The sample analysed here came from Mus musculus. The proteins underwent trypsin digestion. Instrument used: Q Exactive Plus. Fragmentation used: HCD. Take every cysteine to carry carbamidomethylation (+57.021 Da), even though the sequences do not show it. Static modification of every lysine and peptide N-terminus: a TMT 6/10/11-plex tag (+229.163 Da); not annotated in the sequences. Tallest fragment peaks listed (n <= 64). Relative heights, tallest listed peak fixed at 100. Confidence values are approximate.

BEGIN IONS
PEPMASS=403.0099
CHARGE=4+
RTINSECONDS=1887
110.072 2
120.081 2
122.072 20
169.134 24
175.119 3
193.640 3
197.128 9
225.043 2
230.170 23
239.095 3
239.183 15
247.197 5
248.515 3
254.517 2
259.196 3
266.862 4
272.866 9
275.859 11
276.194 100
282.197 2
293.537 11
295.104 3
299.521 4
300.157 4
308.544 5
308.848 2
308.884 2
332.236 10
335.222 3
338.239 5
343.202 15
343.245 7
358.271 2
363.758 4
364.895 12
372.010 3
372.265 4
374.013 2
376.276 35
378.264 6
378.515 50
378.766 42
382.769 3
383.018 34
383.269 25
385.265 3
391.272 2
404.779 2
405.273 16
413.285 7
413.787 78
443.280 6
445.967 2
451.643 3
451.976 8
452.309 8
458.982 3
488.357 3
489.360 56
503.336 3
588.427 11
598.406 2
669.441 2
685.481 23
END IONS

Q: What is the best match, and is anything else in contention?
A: {"RKT[Phospho]PVLK": "99%"}

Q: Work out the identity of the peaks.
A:
ion	m/z
b1++	193.640
whole tag	230.170
b2+++	248.515
b3+++	308.848
y4++	343.245
a1	358.271
b2-NH3++	363.758
b2++	372.265
y1	376.276
parent-H3PO4++++	378.515
parent-H3PO4++++ isotope	378.766
b3-H3PO4++	413.787
y2	489.360
y3	588.427
y4	685.481

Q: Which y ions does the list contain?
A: y1, y2, y3 and y4.

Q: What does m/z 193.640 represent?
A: That peak, m/z 193.640, is b1++: the first residue (R), charge 2+.

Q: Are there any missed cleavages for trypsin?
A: 2 found, after R1 and K2.

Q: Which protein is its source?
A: Hepatoma-derived growth factor-related protein 2 (Hdgfl2, Q3UMU9), residues 157 to 163.